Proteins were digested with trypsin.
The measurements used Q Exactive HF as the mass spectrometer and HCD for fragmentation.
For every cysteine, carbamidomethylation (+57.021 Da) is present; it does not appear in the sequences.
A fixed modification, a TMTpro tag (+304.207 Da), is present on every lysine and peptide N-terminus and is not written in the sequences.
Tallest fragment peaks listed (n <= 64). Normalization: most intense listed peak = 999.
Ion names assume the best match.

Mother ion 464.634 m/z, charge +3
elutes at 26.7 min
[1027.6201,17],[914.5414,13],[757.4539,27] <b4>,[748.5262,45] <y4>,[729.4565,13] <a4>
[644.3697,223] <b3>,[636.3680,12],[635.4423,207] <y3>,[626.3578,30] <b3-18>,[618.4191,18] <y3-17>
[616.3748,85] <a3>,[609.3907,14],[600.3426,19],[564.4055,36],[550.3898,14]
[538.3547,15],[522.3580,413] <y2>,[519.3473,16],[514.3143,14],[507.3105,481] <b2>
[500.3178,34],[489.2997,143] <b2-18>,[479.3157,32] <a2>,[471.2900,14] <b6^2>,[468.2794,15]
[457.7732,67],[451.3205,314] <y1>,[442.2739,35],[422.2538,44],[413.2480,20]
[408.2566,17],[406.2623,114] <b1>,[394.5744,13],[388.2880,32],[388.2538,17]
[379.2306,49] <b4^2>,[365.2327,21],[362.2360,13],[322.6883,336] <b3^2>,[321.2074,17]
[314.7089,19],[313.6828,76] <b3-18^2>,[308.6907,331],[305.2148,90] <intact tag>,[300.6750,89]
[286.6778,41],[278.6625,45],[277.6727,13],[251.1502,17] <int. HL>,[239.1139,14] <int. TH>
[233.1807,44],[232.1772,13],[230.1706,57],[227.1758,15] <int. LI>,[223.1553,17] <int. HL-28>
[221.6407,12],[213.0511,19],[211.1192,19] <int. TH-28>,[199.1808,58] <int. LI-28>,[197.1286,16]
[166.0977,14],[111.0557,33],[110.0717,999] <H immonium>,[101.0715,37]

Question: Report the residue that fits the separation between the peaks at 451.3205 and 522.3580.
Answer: Spacing 71.0375 -> alanine (A), residue mass 71.0371.

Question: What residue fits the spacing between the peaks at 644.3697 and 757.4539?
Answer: The separation is 113.0842, consistent with leucine or isoleucine (L/I) at residue mass 113.0841.

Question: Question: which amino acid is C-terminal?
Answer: Lysine, i.e. K.

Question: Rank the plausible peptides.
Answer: TTHLIAK, very strong, 99%

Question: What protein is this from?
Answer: 26S proteasome non-ATPase regulatory subunit 12 (PSMD12, O00232), residues 442 to 448.

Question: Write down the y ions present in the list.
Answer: y1, y2, y3 and y4.

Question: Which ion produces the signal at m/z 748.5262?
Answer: m/z 748.5262 represents y4, namely the last 4 residues (LIAK), charge 1+.

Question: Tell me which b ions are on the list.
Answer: b1, b2, b3, b4 and b6.